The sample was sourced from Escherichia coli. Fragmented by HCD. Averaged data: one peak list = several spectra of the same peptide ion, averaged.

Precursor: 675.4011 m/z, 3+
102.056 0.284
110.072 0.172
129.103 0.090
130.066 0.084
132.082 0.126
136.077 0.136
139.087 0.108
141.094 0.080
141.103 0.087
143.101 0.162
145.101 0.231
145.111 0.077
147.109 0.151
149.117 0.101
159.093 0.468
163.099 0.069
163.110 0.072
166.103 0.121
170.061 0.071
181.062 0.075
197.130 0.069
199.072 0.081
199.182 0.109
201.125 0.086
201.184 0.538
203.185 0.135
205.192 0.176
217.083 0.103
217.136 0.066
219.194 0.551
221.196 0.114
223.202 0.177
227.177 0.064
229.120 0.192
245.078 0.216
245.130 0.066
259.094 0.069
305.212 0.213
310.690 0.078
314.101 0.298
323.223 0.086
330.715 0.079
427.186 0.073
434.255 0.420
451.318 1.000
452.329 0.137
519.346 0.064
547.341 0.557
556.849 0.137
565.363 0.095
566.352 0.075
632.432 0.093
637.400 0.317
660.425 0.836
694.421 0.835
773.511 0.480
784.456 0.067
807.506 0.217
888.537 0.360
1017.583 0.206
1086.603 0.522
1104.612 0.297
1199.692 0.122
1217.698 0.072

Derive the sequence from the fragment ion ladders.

Precursor record: m/z 675.4011 | charge 3+ | neutral mass 2023.181 Da.

y series, C-terminal residue first, counted from water plus a proton (19.018):
y1 451.318: +432.300 = K(+304.21)
y2 637.400: +186.082 = W
y3 694.421: +57.021 = G
y4 807.506: +113.085 = L/I
MH+ minus the last y ion: 1216.68 = a gap of unknown composition

In the b series, reading runs from the N-terminus and begins at a proton (1.007):
b1 434.255: +433.248 = E with the terminal +304.21
b2 547.341: +113.086 = L/I
b3 660.425: +113.084 = L/I
b4 773.511: +113.086 = L/I
b5 888.537: +115.026 = D
b6 1017.583: +129.046 = E
b7 1104.612: +87.029 = S
b8 1217.698: +113.086 = L/I

The match is [+304.2054]-ELLIDESLIGWK[+304.2054] (calculated mass 2023.182 Da). Caveat: nothing in these steps tells L from I.

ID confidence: 0.99
Explained peaks: 451.32 y1 +K[+304.2054], 637.40 y2 +W, 694.42 y3 +G, 807.51 y4 +I, 434.26 b1 +[+304.2054]-E, 547.34 b2 +L, 660.43 b3 +L, 773.51 b4 +I, 888.54 b5 +D, 1017.58 b6 +E, 1104.61 b7 +S, 1217.70 b8 +L, 310.69 y2-NH3 2+, 1086.60 b7-H2O, 1199.69 b8-H2O, 519.35 a2, 632.43 a3, 199.07 internal ES-H2O, 199.18 internal LL-CO, 201.13 internal SL, 217.08 internal ES, 227.18 internal LL, 229.12 internal ID, 245.08 internal DE, 102.06 E immonium, 159.09 W immonium, 305.21 intact tag, 452.33 y1 iso1